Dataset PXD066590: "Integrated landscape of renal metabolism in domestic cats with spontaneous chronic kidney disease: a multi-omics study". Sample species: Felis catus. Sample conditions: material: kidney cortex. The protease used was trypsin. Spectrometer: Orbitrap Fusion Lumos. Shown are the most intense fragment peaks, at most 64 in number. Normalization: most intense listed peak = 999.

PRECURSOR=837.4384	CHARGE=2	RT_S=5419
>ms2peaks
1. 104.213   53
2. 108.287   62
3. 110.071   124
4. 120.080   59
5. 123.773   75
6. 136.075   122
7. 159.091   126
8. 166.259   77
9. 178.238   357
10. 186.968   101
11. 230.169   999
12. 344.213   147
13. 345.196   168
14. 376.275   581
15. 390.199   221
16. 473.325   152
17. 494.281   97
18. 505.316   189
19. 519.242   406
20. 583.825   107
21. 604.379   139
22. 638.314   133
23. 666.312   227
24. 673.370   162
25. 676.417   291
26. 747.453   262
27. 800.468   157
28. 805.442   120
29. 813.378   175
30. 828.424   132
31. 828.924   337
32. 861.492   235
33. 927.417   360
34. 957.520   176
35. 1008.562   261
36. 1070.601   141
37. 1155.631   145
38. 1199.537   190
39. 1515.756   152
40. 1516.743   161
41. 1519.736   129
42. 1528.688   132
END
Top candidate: [TMT6plex]-C[Carbamidomethyl]EFFNAGGSVK[TMT6plex]
Estimated confidence: confident
Modifications: a TMT 6/10/11-plex tag on the N-terminus, carbamidomethylation on C1 and a TMT 6/10/11-plex tag on K11; Bonds covered: 8 of 10; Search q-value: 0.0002; Stretches of unproven order: G7-S9
Marked peaks: {"cleaved tag": 230.169, "y1": 376.275, "b2": 519.242, "b5": 927.417, "precursor-NH3^2": 828.924, "y5": 676.417, "y6": 747.453, "y8": 1008.562, "y7": 861.492, "b3": 666.312, "b1": 390.199, "b9": 1199.537, "b4": 813.378, "y9": 1155.631, "a3": 638.314, "precursor-H2O^2": 828.424, "immonium F": 120.080}